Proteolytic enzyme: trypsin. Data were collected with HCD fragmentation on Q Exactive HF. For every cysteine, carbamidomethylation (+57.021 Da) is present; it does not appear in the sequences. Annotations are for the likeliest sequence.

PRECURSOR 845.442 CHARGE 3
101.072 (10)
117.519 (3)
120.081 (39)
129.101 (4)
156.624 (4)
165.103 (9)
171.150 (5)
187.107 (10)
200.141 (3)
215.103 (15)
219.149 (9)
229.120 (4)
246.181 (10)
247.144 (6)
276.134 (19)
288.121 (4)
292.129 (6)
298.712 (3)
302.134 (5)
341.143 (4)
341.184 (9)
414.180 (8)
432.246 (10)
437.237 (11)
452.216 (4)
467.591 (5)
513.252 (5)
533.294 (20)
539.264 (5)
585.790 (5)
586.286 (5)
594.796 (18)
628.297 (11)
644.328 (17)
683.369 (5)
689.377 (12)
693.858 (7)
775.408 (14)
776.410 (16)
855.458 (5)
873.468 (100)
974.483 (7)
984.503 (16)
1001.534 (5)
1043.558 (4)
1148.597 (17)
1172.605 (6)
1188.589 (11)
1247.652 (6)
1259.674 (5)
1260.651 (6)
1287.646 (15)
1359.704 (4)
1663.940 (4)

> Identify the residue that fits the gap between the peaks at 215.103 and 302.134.
It works out to 87.031, which fits serine (S) (residue mass 87.032).

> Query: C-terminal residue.
Lysine [K].

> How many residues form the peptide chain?
It contains 24 residues.

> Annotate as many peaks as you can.
246.181,y2
432.246,y4
533.294,y5
689.377,y7
776.410,y8
873.468,y9
437.237,y9²⁺
1001.534,y10
1148.597,y11
1247.652,y12
215.103,b2
302.134,b3
775.408,b7
1188.589,b11
594.796,b11²⁺
1287.646,b12
644.328,b12²⁺
693.858,b13²⁺
129.101,y1-H2O
855.458,y9-H2O
984.503,y10-NH3
341.143,b4-H2O
585.790,b11-H2O²⁺
586.286,b11-NH3²⁺
187.107,a2
219.149,int VF-CO
229.120,int EV
247.144,int VF
276.134,int FQ
288.121,int TGE
292.129,int SGF
341.184,int PSGV
414.180,int PGMQ
513.252,int PGMQV
101.072,Q immonium
120.081,F immonium

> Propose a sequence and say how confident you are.
VDSGFIRPGMQVVFQPSGVTGEVK (very high, 99%)

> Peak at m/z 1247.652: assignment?
m/z 1247.652 is due to y12, that is, the last 12 residues (VFQPSGVTGEVK), charge 1+.

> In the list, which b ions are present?
b2, b3, b7, b11, b12 and b13.